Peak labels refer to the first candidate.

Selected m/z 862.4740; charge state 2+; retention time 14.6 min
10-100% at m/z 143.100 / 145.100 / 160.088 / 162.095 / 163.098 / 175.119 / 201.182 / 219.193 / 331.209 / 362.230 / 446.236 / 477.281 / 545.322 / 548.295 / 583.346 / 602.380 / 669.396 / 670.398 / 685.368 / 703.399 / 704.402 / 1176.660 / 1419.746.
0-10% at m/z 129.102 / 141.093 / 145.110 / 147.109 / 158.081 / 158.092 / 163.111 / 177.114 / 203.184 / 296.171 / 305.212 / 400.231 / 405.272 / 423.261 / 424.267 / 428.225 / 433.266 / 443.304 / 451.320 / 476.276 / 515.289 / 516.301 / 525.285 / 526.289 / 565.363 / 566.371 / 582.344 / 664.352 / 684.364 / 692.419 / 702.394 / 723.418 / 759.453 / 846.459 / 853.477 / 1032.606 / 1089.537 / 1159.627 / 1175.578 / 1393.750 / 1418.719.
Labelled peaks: 331.209 -> y3 | 548.295 -> b3 | 1176.660 -> y9 | 175.119 -> y1 | 362.230 -> b1 | 446.236 -> y4 | 433.266 -> b2 | 1393.750 -> b9 | 853.477 -> precursor-H2O++ | 428.225 -> y4-H2O | 405.272 -> a2 | 158.092 -> y1-NH3 | 305.212 -> intact tag | 1032.606 -> y7 | 1159.627 -> y9-NH3
Leading candidate: [+304.2054]-GADGSPGK[+304.2054]DGVR
ID confidence: 0.99
PTMs: an iTRAQ 8-plex tag on the N-terminus and an iTRAQ 8-plex tag on K8
Formula: C58[13C]14H122N22[15N]2O24
Share of listed intensity explained: 24%
Bonds covered: 7 of 11
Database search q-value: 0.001
Precursor neutral mass: 1722.933 Da
Residues the ladder does not order: G4-S5, P6-K8, G10-V11

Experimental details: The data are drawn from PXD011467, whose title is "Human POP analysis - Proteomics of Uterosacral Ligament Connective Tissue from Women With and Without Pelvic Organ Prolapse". The sample material stems from Homo sapiens. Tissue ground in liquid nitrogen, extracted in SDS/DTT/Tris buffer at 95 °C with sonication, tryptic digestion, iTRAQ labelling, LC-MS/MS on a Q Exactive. Experimental condition: material: uterosacral ligament connective tissue. The digestion used trypsin. Mass spectrometer: Q Exactive.